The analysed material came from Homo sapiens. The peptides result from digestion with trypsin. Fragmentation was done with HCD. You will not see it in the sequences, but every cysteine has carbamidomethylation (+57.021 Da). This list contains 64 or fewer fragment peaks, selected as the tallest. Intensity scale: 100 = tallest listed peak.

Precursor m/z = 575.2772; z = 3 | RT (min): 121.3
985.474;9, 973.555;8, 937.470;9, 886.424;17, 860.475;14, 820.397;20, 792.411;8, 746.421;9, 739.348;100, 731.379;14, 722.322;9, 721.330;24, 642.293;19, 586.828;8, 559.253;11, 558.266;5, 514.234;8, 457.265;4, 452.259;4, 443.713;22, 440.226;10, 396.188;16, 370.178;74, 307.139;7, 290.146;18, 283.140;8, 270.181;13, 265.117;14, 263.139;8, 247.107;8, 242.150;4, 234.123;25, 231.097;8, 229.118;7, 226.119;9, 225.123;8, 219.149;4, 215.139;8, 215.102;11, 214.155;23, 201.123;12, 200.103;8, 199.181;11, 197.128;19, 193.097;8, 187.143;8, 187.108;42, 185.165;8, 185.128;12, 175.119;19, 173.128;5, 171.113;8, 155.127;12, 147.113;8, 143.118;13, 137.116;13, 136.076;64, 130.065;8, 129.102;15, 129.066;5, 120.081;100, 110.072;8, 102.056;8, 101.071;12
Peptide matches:
1) QLGGGYYVFPGASHN[+0.9840]R	secure, 99%
Formula: C78H110N22O23
Theoretical neutral mass: 1722.8114 Da
Explained intensity: 61%
Cleavages seen: 8 of 15
Protein match: Deoxynucleoside triphosphate triphosphohydrolase SAMHD1 (SAMHD1, Q9Y3Z3)
Location: 149-164
Assigned peaks:
a1: 101.071
imm(H): 110.072
imm(F): 120.081
int(GA): 129.066
imm(Y): 136.076
int(LG-CO): 143.118
int(LG): 171.113
y1: 175.119
a2: 214.155
b2-NH3: 225.123
int(PGA): 226.119
b2: 242.150
int(YV): 263.139
y2: 290.146
y7++: 370.178
b5-NH3: 396.188
y8++: 443.713
y4: 514.234
b6-H2O: 558.266
b6-NH3: 559.253
y6: 642.293
b7-H2O: 721.330
b7-NH3: 722.322
b7: 739.348
b8-H2O: 820.397
y8: 886.424
b9: 985.474